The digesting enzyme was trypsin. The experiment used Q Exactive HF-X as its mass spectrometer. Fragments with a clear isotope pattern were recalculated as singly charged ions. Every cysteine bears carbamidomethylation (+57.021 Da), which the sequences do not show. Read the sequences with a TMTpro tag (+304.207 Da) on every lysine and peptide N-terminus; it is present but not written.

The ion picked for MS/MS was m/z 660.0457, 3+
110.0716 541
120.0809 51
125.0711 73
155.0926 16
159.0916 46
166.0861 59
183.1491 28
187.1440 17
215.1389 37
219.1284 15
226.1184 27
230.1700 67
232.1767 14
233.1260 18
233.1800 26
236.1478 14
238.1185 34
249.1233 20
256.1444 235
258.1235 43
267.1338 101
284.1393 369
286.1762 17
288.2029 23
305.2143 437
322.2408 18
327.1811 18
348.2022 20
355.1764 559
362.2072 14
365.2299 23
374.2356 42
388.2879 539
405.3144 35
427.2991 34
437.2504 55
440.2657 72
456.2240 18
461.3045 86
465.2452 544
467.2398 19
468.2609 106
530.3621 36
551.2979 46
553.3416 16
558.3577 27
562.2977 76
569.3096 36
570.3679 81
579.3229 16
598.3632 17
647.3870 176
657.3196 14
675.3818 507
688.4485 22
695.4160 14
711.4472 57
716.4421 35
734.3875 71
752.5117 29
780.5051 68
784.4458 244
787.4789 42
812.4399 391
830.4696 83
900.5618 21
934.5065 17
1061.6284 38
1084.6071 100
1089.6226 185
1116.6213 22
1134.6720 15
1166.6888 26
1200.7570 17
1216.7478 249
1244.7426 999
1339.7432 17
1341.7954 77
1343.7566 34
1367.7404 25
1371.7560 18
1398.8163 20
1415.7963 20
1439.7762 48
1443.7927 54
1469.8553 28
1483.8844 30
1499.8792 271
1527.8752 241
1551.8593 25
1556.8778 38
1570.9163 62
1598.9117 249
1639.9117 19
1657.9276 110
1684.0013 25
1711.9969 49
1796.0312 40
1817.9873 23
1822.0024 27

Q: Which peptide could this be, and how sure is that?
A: CPLHKPWALTF [0.99]

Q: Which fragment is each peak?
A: {"b5": 1244.7426, "internal PWA": 355.1764, "b1": 465.2452, "H immonium": 110.0716, "b3": 675.3818, "intact tag": 305.2143, "b4": 812.4399, "internal PW": 284.1393, "a7": 1499.8792, "b8": 1598.9117, "a5": 1216.7478, "a4": 784.4458, "b7": 1527.8752, "internal PW-CO": 256.1444, "a3": 647.3870, "internal PWAL": 468.2609, "y2": 267.1338, "internal HK": 570.3679, "b6": 1341.7954, "b2": 562.2977, "y6": 734.3875, "internal PLHK": 780.5051, "a8": 1570.9163, "y1": 166.0861, "a1": 437.2504, "F immonium": 120.0809, "b9": 1711.9969, "W immonium": 159.0916, "internal WA": 258.1235, "internal KPWA": 787.4789, "b10-NH3": 1796.0312, "internal LT": 215.1389, "internal KP": 530.3621, "internal PWALT": 569.3096, "internal KPW": 716.4421, "y7": 1166.6888, "a9": 1684.0013, "y2-H2O": 249.1233, "y9-H2O": 1398.8163, "internal PLH": 348.2022, "internal LT-CO": 187.1440, "internal ALT": 286.1762, "y3-H2O": 362.2072}

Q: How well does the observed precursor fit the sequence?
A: Error in ppm: -0.1 (calculated m/z 660.0458).

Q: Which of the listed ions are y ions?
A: y1, y2, y6 and y7.